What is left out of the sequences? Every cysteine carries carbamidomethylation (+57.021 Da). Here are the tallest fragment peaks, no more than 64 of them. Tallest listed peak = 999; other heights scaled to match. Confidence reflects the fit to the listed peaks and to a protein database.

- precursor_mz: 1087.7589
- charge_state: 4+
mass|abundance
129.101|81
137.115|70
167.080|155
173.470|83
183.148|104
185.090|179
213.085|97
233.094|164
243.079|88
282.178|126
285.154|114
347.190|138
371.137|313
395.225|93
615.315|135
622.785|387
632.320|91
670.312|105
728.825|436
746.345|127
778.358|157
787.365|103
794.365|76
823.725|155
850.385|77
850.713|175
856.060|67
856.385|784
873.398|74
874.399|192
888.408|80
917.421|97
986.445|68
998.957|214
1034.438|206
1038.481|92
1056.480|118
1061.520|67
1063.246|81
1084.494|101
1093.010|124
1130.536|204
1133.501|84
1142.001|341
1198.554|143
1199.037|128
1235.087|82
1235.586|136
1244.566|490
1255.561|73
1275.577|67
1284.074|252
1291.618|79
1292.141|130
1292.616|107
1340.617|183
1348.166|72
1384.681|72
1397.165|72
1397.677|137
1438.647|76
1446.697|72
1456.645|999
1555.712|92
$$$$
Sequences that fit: no confident match
Measured neutral mass: 4347.006 Da

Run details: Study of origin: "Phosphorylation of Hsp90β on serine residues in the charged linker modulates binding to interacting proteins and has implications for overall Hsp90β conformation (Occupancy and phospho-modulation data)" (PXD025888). The sample was prepared from Homo sapiens. Spectra from Orbitrap Fusion.